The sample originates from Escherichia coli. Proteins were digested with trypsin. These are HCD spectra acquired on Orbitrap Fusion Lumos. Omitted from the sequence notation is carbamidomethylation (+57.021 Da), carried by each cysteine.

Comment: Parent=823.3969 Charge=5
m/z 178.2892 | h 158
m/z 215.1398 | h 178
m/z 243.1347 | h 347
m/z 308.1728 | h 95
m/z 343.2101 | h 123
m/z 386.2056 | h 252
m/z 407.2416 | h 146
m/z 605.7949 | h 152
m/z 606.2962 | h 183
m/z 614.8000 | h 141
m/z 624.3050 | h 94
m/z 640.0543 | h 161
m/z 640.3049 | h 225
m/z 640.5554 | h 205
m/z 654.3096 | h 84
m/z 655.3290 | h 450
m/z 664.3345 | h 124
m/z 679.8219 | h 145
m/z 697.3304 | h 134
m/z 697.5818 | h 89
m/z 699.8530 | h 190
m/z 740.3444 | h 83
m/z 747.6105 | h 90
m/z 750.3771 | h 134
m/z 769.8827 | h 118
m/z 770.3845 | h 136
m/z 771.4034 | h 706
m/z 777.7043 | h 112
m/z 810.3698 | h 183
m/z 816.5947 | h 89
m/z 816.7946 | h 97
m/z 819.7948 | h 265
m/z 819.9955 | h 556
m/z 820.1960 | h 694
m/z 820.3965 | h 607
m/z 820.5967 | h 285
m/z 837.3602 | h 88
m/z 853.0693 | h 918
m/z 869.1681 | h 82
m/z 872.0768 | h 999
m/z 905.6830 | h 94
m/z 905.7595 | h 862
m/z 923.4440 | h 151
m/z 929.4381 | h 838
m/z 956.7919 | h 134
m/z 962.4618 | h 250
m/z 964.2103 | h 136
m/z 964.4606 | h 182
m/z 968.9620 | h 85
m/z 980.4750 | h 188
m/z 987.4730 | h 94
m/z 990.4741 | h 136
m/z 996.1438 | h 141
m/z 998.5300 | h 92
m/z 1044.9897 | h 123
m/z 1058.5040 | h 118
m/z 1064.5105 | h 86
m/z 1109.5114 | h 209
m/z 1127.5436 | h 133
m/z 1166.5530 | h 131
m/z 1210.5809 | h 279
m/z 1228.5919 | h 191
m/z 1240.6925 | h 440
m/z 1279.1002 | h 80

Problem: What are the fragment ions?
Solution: 343.2101 y(3), 771.4034 y(7), 386.2056 y(7)++, 998.5300 y(9), 987.4730 y(17)++, 1044.9897 y(18)++, 1109.5114 y(19)++, 777.7043 y(20)+++, 1279.1002 y(22)++, 853.0693 y(22)+++, 872.0768 y(23)+++, 905.7595 y(24)+++, 929.4381 y(25)+++, 962.4618 y(26)+++, 996.1438 y(27)+++, 243.1347 b(2), 624.3050 b(5), 810.3698 b(7), 980.4750 b(9), 1127.5436 b(10), 1228.5919 b(11), 606.2962 b(5)-H2O, 1210.5809 b(11)-H2O, 215.1398 a(2), 819.7948 p-H2O^5, 819.9955 p-NH3^5, 820.1960 p-NH3^5 isotope, 820.3965 p-NH3^5 2nd isotope, 820.5967 p-NH3^5 3rd isotope

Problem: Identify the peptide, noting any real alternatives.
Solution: IESFFGELGFTVATGPEIEDDYHNFDALNIPGHHPAR, 99%

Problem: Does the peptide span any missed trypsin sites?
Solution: It has none.

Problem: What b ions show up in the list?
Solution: b2, b5, b7, b9, b10 and b11.

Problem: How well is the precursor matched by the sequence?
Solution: Calculated m/z: 823.3941; error: +3.4 ppm.